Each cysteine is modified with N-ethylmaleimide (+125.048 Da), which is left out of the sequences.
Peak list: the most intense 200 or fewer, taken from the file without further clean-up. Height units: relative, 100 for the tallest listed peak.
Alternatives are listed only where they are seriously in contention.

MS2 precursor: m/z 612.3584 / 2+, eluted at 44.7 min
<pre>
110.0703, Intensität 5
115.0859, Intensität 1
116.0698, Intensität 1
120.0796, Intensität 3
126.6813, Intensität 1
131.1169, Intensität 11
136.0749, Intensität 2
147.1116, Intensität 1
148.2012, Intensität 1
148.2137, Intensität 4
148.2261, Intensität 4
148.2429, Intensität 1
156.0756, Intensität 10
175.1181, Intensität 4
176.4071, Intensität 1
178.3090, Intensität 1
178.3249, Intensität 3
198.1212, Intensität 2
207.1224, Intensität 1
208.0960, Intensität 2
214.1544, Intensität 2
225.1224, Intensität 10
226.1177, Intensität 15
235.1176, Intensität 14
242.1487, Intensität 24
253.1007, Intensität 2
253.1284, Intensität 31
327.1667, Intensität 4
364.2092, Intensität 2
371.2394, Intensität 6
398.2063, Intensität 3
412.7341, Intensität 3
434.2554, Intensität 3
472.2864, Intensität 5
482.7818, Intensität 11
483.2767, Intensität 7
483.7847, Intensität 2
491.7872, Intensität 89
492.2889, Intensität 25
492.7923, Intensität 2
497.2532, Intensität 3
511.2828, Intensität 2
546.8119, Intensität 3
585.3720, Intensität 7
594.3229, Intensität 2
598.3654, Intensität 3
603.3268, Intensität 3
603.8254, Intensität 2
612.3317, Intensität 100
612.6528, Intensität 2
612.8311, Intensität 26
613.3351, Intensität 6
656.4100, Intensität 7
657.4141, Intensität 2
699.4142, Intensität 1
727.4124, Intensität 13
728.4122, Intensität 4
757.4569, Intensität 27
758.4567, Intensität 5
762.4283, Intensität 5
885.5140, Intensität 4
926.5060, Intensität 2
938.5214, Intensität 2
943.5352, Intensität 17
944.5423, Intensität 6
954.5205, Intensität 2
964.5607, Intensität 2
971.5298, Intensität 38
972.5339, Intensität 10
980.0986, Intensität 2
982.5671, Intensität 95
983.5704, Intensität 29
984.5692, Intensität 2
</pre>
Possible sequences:
#1 LQPQTALTPVR, 0.99
Monoisotopic mass: 1222.7034 Da
Precursor mass error: -0.9 ppm
Matched intensity: 67%
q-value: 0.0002
Protein's organism: Rhodotorula toruloides
Measured neutral mass: 1222.702 Da
Fragment matches:
ion	m/z
y1	175.1181
a2	214.1544
b2-17	225.1224
int QP	226.1177
b2	242.1487
int PQT	327.1667
y3	371.2394
int PQTA	398.2063
y8-18(2+)	434.2554
y4	472.2864
y9-18(2+)	482.7818
y9-17(2+)	483.2767
y9(2+)	491.7872
y9(2+) isotope	492.2889
y9(2+) 2nd isotope	492.7923
y10-18(2+)	546.8119
y5	585.3720
int PQTALT	612.3317
int PQTALT isotope	613.3351
y6	656.4100
y6 isotope	657.4141
y7	757.4569
y7 isotope	758.4567
y8	885.5140
y9-18	964.5607
y9	982.5671
y9 isotope	983.5704
y9 2nd isotope	984.5692

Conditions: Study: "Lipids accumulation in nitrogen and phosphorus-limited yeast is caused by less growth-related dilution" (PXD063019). Species listed for the study: Yarrowia lipolytica and Rhodotorula toruloides. Recorded for this sample: strain: IFO0880; material: cells; method: label-free data-dependent acquisition, Orbitrap Fusion Lumos. Proteins were subjected to digestion with trypsin. The technique used to fragment the peptides was HCD.